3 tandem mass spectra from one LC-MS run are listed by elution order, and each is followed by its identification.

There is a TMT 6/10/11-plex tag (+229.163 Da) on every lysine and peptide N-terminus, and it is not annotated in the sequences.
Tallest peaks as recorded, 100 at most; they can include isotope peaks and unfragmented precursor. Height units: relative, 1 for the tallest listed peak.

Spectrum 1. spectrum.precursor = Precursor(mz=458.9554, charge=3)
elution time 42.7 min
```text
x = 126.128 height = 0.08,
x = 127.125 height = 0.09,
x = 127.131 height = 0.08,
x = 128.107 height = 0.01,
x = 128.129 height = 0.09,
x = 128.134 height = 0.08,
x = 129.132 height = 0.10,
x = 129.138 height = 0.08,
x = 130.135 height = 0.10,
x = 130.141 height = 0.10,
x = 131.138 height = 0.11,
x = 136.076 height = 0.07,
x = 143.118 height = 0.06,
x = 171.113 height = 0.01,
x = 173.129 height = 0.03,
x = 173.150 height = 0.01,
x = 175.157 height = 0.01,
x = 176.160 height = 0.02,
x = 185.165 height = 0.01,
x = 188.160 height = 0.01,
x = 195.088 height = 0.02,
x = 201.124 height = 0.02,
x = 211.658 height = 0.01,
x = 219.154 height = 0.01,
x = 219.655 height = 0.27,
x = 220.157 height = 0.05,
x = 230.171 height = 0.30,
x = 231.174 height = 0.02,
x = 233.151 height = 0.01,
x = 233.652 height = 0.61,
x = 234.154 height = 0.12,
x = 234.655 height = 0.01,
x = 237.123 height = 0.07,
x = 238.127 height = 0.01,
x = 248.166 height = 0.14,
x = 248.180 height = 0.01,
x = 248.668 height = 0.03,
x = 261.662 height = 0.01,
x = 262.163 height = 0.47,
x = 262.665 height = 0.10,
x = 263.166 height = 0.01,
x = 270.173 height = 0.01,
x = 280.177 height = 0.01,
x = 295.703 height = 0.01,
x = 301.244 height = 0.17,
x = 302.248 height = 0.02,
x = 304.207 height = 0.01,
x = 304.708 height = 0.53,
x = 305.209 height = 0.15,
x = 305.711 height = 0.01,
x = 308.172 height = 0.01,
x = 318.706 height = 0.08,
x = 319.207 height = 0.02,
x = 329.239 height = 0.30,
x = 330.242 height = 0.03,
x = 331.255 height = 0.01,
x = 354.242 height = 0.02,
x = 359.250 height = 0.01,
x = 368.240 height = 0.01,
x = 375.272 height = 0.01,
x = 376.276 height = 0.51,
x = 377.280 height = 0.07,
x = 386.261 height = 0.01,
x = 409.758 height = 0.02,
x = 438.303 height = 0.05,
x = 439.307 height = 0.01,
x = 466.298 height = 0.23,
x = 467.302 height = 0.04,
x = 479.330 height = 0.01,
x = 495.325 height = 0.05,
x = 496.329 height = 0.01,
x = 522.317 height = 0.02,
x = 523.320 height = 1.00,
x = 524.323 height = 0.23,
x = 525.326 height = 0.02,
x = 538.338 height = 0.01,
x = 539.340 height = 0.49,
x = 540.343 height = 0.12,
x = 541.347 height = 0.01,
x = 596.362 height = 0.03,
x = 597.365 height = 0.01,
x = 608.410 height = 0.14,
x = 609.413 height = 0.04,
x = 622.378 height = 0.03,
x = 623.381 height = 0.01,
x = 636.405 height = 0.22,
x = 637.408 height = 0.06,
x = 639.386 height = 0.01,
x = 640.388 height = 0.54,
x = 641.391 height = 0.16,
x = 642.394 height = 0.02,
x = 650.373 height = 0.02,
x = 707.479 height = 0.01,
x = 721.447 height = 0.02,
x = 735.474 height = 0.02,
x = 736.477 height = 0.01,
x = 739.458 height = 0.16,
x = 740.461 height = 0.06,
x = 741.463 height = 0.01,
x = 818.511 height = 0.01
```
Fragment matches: 126.128 = reporter; 127.125 = reporter; 127.131 = reporter; 128.129 = reporter; 128.134 = reporter; 129.132 = reporter; 129.138 = reporter; 130.135 = reporter; 130.141 = reporter; 131.138 = reporter; 136.076 = imm Y; 143.118 = int GI-CO; 171.113 = int GI; 173.129 = int VT-CO; 195.088 = int HG; 201.124 = int VT; 230.171 = whole tag; 231.174 = whole tag isotope; 233.652 = b2++; 234.154 = b2++ isotope; 234.655 = b2++ 2nd isotope; 261.662 = y2-NH3++; 262.163 = b3++; 262.665 = b3++ isotope; 263.166 = b3++ 2nd isotope; 270.173 = y2++; 301.244 = a1; 302.248 = a1 isotope; 308.172 = int HGI; 318.706 = b4++; 319.207 = b4++ isotope; 329.239 = b1; 330.242 = b1 isotope; 359.250 = y1-NH3; 368.240 = b5++; 376.276 = y1; 377.280 = y1 isotope; 409.758 = b6-H2O++; 438.303 = a2; 439.307 = a2 isotope; 466.298 = b2; 467.302 = b2 isotope; 495.325 = a3; 496.329 = a3 isotope; 522.317 = y2-NH3; 523.320 = b3; 524.323 = b3 isotope; 525.326 = b3 2nd isotope; 539.340 = y2; 540.343 = y2 isotope; 541.347 = y2 2nd isotope; 608.410 = a4; 609.413 = a4 isotope; 622.378 = y3-H2O; 623.381 = y3-H2O isotope; 636.405 = b4; 637.408 = b4 isotope; 640.388 = y3; 641.391 = y3 isotope; 642.394 = y3 2nd isotope; 707.479 = a5; 721.447 = y4-H2O; 735.474 = b5; 736.477 = b5 isotope; 739.458 = y4; 740.461 = y4 isotope; 741.463 = y4 2nd isotope; 818.511 = b6-H2O
Call: VHGIVTYK
Confidence in the match: 99%
Other possibilities: none in contention
Mass error: +0.5 ppm

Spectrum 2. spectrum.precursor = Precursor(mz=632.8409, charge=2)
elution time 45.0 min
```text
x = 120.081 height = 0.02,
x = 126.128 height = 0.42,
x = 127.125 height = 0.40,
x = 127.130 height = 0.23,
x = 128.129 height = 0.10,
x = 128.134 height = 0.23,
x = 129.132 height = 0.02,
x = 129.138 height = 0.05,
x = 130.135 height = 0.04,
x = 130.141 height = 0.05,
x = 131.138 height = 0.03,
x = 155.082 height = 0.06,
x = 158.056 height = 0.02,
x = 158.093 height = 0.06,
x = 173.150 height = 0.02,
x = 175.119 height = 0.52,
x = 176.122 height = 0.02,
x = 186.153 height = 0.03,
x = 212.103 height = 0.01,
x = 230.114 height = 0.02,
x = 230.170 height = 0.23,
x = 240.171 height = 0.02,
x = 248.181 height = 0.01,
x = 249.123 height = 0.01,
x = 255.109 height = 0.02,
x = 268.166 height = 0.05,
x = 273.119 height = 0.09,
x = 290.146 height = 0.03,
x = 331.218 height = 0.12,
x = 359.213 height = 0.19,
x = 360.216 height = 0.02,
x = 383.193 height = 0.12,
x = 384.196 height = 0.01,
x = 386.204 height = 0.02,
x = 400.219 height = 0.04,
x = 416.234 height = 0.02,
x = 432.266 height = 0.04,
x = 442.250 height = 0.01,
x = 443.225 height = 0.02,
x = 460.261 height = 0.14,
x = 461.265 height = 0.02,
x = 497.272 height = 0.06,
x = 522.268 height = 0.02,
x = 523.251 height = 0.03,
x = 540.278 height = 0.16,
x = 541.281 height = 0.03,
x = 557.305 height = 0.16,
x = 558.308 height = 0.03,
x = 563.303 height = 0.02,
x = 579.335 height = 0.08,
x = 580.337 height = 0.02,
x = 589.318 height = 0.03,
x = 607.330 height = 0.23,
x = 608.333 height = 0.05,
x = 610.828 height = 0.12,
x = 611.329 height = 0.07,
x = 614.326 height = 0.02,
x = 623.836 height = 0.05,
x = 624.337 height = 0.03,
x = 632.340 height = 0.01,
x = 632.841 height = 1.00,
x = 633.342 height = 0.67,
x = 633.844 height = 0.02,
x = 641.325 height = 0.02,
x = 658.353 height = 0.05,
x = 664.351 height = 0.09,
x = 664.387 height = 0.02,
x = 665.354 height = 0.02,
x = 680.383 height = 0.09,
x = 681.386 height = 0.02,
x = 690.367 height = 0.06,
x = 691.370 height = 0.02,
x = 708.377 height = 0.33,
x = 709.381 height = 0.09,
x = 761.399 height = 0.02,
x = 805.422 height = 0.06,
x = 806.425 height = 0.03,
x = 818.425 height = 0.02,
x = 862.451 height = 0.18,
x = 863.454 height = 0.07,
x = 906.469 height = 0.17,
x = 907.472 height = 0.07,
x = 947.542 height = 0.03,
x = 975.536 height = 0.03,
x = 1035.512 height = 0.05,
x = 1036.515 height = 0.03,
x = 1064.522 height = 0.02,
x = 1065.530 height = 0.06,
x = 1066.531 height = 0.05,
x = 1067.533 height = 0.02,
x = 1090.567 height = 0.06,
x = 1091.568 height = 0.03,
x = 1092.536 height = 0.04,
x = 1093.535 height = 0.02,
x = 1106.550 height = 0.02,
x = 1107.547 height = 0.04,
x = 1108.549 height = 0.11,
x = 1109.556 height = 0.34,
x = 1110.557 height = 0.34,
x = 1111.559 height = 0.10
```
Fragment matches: 120.081 = imm F; 126.128 = reporter; 127.125 = reporter; 127.130 = reporter; 128.129 = reporter; 128.134 = reporter; 129.132 = reporter; 129.138 = reporter; 130.135 = reporter; 130.141 = reporter; 131.138 = reporter; 155.082 = int PG; 158.093 = y1-NH3; 175.119 = y1; 176.122 = y1 isotope; 230.170 = whole tag; 249.123 = int TF; 268.166 = int PGL; 273.119 = y2-NH3; 290.146 = y2; 331.218 = a1; 359.213 = b1; 360.216 = b1 isotope; 383.193 = int PGLD; 384.196 = int PGLD isotope; 386.204 = y3-NH3; 432.266 = a2; 442.250 = b2-H2O; 443.225 = y4-NH3; 460.261 = b2; 461.265 = b2 isotope; 540.278 = y5-NH3; 541.281 = y5-NH3 isotope; 557.305 = y5; 558.308 = y5 isotope; 579.335 = a3; 580.337 = a3 isotope; 589.318 = b3-H2O; 607.330 = b3; 608.333 = b3 isotope; 623.836 = prec-H2O++; 624.337 = prec-H2O++ isotope; 632.841 = prec++; 633.342 = prec++ isotope; 633.844 = prec++ 2nd isotope; 641.325 = y6-NH3; 658.353 = y6; 680.383 = a4; 681.386 = a4 isotope; 690.367 = b4-H2O; 691.370 = b4-H2O isotope; 708.377 = b4; 709.381 = b4 isotope; 862.451 = b6; 863.454 = b6 isotope; 906.469 = y8; 907.472 = y8 isotope; 947.542 = a7; 975.536 = b7; 1090.567 = b8; 1091.568 = b8 isotope
Call: ETFTPGLDR
Confidence in the match: 99%
Other possibilities: none in contention
Mass error: +0.8 ppm

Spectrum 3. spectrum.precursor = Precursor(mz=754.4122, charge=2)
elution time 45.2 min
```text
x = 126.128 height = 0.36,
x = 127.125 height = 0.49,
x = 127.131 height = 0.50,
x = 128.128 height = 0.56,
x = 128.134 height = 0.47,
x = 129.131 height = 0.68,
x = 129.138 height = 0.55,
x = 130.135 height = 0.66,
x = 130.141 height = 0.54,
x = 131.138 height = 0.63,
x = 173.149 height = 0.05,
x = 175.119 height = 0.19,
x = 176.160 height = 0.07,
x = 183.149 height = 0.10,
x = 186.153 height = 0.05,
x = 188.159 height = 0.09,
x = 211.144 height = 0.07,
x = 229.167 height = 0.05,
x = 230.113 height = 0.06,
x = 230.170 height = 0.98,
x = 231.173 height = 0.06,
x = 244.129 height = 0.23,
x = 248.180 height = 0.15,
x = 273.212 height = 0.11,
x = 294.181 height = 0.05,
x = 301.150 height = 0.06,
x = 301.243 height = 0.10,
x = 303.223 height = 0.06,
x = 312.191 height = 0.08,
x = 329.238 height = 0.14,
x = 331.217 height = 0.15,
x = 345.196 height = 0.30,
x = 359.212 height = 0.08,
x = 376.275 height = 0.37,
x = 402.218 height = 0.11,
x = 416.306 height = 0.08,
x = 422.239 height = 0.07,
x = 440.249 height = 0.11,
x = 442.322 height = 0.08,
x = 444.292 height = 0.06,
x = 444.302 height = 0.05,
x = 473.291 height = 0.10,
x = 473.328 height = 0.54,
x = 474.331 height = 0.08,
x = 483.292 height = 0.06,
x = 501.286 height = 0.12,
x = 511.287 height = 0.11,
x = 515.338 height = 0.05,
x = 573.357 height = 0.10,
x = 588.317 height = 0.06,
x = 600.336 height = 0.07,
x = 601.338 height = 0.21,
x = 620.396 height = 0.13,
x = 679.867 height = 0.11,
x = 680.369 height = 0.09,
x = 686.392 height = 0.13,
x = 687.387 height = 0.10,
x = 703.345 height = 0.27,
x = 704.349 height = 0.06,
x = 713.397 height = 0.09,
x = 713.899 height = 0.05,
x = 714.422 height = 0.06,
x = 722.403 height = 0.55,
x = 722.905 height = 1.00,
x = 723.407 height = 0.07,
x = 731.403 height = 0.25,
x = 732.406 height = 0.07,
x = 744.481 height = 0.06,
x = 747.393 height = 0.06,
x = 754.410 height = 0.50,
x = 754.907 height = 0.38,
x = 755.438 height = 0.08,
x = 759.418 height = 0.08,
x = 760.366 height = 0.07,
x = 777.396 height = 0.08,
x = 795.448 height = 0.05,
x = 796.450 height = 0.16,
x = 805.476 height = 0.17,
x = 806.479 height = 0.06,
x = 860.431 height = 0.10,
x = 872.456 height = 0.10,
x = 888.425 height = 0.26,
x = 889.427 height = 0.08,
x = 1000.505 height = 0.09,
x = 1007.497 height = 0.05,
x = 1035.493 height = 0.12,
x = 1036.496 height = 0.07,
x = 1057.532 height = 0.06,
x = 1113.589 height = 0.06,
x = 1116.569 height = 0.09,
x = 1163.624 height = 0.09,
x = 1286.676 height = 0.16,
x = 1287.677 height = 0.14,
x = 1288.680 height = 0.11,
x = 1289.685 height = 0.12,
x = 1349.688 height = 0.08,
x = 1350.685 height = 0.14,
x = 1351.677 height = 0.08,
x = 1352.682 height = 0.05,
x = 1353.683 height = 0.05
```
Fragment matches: 126.128 = reporter; 127.125 = reporter; 127.131 = reporter; 128.128 = reporter; 128.134 = reporter; 129.131 = reporter; 129.138 = reporter; 130.135 = reporter; 130.141 = reporter; 131.138 = reporter; 230.170 = whole tag; 231.173 = whole tag isotope; 244.129 = int GVS; 345.196 = b1; 376.275 = y1; 402.218 = b2; 473.291 = a3; 473.328 = y2; 474.331 = y2 isotope; 501.286 = b3; 588.317 = b4; 620.396 = y3; 703.345 = b5; 704.349 = b5 isotope; 754.410 = prec++; 754.907 = prec++ isotope; 760.366 = b6; 805.476 = y5; 806.479 = y5 isotope; 860.431 = a7; 888.425 = b7; 889.427 = b7 isotope; 1007.497 = a8; 1035.493 = b8; 1036.496 = b8 isotope; 1163.624 = y9
Call: DGVSDGQFPK
Confidence in the match: 99%
Other possibilities: none in contention
Mass error: +1.0 ppm

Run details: Origin (species): Drosophila melanogaster. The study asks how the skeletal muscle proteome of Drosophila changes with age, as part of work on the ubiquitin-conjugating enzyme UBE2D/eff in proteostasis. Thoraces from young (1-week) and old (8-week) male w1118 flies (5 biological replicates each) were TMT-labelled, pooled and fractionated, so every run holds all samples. Sample details: run type: fraction series; strain: w1118; material: thorax (skeletal muscle), male; mixed conditions: age 1 week and 8 weeks; fraction: 8. Proteins were subjected to digestion with trypsin. Instrument: Orbitrap Fusion, HCD.